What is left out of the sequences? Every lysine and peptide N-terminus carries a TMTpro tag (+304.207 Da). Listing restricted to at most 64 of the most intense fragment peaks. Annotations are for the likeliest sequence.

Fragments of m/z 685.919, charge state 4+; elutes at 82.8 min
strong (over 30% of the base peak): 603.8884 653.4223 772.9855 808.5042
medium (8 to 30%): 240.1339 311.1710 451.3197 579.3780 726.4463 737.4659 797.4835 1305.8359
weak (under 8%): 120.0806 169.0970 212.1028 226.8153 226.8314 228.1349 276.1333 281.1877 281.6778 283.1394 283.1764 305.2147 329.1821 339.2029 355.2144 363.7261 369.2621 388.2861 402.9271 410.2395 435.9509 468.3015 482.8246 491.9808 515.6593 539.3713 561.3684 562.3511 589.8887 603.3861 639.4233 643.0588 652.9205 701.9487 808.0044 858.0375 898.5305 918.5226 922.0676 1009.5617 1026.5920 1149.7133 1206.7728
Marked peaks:
ion	m/z
y1 +K	451.3197
y2 +Q	579.3780
y3 +F	726.4463
y3++	363.7261
y4 +A	797.4835
y5 +T	898.5305
y6 +Q	1026.5920
b1++ +K	369.2621
b3++ +LN	482.8246
b4++ +I	539.3713
b5 +E	1206.7728
b5++	603.8884
b6 +V	1305.8359
b6++	653.4223
b7++ +P	701.9487
b8++ +A	737.4659
b9++ +A	772.9855
b10++ +A	808.5042
b11++ +V	858.0375
b12++ +Q	922.0676
y2-H2O	561.3684
y2-NH3	562.3511
y2-NH3++	281.6778
y3-NH3++	355.2144
y6-NH3	1009.5617
int PA	169.0970
int LN	228.1349
int PAA	240.1339
int FQ	276.1333
int PAAA	311.1710
int VQT	329.1821
int VPAA	339.2029
int PAAAV	410.2395
imm(F)	120.0806
tag ion	305.2147
First choice: KLNIEVPAAAVQTAFQK (prob. 99%)
Chemical formula: C107[13C]21H213N25[15N]6O33 | Theoretical neutral mass: 2739.6469 Da | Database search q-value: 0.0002 | Protein's organism: Bdellovibrio bacteriovorus | Measured neutral mass: 2739.647 Da

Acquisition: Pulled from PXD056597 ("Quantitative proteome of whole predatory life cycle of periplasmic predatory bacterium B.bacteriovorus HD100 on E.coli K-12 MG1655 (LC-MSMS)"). Biological source: Bdellovibrio bacteriovorus HD100. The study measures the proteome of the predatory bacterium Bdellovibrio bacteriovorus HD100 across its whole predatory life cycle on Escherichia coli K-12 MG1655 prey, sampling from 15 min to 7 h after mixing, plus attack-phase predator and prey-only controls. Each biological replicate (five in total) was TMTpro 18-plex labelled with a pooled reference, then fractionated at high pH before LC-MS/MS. Sample conditions: strain: HD100 and K-12 MG1655; material: cell pellet; genotype: wild type; medium: Ca/HEPES buffer. The sample was digested using trypsin. Instrument for these spectra: Orbitrap Fusion Lumos.